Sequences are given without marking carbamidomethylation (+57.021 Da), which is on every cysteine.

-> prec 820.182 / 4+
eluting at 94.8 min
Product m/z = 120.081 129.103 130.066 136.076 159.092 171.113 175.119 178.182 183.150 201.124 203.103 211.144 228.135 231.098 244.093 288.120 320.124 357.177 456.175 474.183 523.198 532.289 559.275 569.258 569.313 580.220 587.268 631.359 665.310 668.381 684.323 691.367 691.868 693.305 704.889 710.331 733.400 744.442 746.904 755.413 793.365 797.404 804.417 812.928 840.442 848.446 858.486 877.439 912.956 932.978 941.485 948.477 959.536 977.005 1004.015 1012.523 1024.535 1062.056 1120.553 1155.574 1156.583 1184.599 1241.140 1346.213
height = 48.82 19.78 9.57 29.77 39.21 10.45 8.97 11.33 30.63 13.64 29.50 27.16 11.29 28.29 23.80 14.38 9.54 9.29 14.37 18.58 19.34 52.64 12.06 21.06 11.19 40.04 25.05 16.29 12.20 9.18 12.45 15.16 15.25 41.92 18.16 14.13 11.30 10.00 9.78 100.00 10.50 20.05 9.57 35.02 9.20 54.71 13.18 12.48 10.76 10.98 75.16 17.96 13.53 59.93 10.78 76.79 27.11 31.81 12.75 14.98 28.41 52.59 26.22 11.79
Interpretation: TEGADIPIIGGMVAAWADTPSARYSPSRLFK (confidence 90%)
Formula: C147H229N39O44S; Theoretical neutral mass: 3276.6601 Da; Intensity explained: 71%; Backbone bonds with an ion: 16 of 30; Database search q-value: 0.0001; Precursor neutral mass: 3276.699 Da; Order taken from the database: T1-E2, A4-D5, P20-K31
Marked peaks: 120.081 = Imm-F, 129.103 = y1-H2O, 136.076 = Imm-Y, 159.092 = Imm-W, 171.113 = int. IG, 183.150 = int. IP-CO, 203.103 = a2, 211.144 = int. IP, 228.135 = int. IGG, 231.098 = b2, 244.093 = int. GAD, 288.120 = b3, 357.177 = int. GADI, 456.175 = b5-H2O, 474.183 = b5, 559.275 = a6, 569.258 = b6-H2O, 569.313 = int. PIIGGM, 587.268 = b6, 684.323 = b7, 704.889 = y12 2+, 746.904 = y13-NH3 2+, 755.413 = y13 2+, 797.404 = b8, 804.417 = y14-NH3 2+, 812.928 = y14 2+, 848.446 = y15 2+, 932.978 = y16-NH3 2+, 941.485 = y16 2+, 977.005 = y17 2+, 1004.015 = y18-NH3 2+, 1012.523 = y18 2+, 1024.535 = b11, 1062.056 = y19 2+, 1155.574 = b12, 1184.599 = y22 2+, 1241.140 = y23 2+, 1346.213 = y25 2+

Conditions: enzyme=trypsin. How were the spectra acquired? On Orbitrap Fusion Lumos, using HCD.